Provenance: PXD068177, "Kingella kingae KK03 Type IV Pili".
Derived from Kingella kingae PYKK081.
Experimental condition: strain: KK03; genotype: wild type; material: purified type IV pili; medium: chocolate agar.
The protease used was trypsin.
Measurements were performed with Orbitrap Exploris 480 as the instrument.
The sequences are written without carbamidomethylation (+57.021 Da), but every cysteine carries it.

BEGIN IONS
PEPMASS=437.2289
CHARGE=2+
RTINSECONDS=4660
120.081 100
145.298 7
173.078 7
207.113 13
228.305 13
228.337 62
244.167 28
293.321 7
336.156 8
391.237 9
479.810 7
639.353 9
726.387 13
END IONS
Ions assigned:
120.081  Imm-F
207.113  a(2)
244.167  y(2)
336.156  internal SFT
391.237  y(3)
639.353  y(5)
726.387  y(6)
Candidates:
1. FSFTFPK, probability 99%
Molecular formula: C45H60N8O10; Calculated monoisotopic mass: 872.4432 Da; Precursor error: +0.0 ppm; Intensity explained: 63%; Cleavages seen: 4 of 6; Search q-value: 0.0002; Protein's organism: Kingella kingae; Measured neutral mass: 872.443 Da; Order not fixed by the main ion series: F3-T4, P6-K7